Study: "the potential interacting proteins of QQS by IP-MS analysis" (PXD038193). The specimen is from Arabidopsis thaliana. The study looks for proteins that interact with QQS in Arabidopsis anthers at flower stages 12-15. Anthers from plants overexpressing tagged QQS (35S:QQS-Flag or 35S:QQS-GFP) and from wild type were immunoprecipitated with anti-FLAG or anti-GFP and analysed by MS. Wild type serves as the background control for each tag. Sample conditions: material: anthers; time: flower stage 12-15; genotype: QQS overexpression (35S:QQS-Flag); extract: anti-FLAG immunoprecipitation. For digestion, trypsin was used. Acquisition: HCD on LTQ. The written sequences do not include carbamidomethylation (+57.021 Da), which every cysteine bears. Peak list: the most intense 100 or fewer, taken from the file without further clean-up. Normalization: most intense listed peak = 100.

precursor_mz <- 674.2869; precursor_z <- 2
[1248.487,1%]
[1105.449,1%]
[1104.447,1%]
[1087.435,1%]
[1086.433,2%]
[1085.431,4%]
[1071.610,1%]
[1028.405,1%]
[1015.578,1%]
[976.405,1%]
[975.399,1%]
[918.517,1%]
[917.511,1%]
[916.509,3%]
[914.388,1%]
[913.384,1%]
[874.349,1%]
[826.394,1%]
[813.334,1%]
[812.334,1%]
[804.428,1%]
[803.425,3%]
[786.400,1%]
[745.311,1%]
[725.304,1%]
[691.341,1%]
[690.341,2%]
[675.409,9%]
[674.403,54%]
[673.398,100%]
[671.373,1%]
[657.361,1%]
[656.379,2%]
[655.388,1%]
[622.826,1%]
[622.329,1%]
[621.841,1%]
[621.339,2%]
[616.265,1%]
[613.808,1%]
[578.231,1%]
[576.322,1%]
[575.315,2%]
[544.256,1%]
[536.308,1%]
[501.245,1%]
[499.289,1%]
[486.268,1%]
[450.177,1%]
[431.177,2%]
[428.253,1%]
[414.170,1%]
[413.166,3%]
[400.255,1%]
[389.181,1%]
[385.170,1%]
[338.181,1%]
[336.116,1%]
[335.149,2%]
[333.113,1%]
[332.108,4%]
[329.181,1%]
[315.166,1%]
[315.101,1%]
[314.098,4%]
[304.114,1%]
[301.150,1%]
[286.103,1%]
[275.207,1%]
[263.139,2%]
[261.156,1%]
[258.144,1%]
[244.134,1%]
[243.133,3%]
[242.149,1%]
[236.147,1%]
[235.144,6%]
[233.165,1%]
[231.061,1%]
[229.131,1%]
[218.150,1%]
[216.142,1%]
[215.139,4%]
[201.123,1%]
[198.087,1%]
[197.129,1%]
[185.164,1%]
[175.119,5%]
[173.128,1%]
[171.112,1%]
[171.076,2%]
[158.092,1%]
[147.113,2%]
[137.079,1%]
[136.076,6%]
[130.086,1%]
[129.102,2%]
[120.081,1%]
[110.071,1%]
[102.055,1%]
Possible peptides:
#1 VYGDTSFQDCR [confident, 99%]
Modifications: only the fixed ones; Chemical formula: C56H82N16O21S; Calculated monoisotopic mass: 1346.5561 Da; Precursor mass error: +2.3 ppm; Intensity explained: 14%; Backbone bonds with an ion: 10 of 10; Observed mass: 1346.559 Da
Ions assigned: 235.144 -> a2, 136.076 -> Y immonium, 175.119 -> y1, 1085.431 -> y9, 1086.433 -> y9 isotope, 335.149 -> y2, 263.139 -> b2, 913.384 -> y7, 812.334 -> y6, 725.304 -> y5, 120.081 -> F immonium, 1087.435 -> y9 2nd isotope, 336.116 -> int(YGD), 914.388 -> y7 isotope, 236.147 -> a2 isotope, 578.231 -> y4, 158.092 -> y1-NH3, 1248.487 -> y10, 304.114 -> int(DTS), 813.334 -> y6 isotope, 1028.405 -> y8, 450.177 -> y3, 137.079 -> Y immonium isotope, 286.103 -> int(DTS-H2O)
Probably mixed in: DDTVILDGAGDKK, 2+, precursor 673.84. Ions: 147.113 -> y1, 231.061 -> b2, 275.207 -> y2, 332.108 -> b3, 431.177 -> b4, 544.256 -> b5, 575.315 -> y6, 690.341 -> y7, 803.425 -> y8, 916.509 -> y9, 1015.578 -> y10